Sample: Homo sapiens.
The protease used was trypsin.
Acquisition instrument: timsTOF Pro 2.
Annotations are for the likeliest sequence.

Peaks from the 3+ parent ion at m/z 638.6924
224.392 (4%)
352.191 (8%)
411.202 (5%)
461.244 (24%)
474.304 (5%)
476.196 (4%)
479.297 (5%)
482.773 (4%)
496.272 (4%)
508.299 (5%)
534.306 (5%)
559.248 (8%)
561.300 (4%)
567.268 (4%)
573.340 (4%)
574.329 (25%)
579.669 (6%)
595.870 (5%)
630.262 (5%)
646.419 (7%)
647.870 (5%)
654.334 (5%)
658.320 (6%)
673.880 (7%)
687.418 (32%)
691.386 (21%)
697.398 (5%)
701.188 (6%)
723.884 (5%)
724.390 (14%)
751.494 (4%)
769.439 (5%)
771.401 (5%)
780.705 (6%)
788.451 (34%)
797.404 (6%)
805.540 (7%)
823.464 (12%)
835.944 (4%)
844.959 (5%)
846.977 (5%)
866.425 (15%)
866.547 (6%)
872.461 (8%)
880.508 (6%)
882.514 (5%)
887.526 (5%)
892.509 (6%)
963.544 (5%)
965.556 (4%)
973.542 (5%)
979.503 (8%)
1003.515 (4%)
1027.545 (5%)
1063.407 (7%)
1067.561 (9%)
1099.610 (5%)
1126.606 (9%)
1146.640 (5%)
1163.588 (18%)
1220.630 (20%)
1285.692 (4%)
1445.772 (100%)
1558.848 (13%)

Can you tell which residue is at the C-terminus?
Residue: arginine (R).

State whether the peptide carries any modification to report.
The answer is yes: oxidation on M9.

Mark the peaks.
461.244 y4; 559.248 int(PKGEM[Oxidation]); 574.329 y5; 658.320 int(PKGEM[Oxidation]V); 687.418 y6; 788.451 y7; 835.944 y15-NH3++; 880.508 b8; 887.526 y8; 963.544 b9-CH4SO; 1027.545 b9; 1099.610 y10-CH4SO; 1126.606 b10; 1163.588 y10; 1220.630 y11; 1445.772 y13; 1558.848 y14

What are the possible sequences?
- LLEIPKGEM[Oxidation]VTILAQSR, probability 99%

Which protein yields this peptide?
Tight junction protein 2 (TJP2, Q9UDY2), residues 575 to 591.

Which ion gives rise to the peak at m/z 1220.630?
The identity of the m/z 1220.630 peak is y11: the last 11 residues (GEMVTILAQSR), charge 1+.

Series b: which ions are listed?
b8, b9 and b10.

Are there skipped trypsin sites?
1, C-terminal to K6.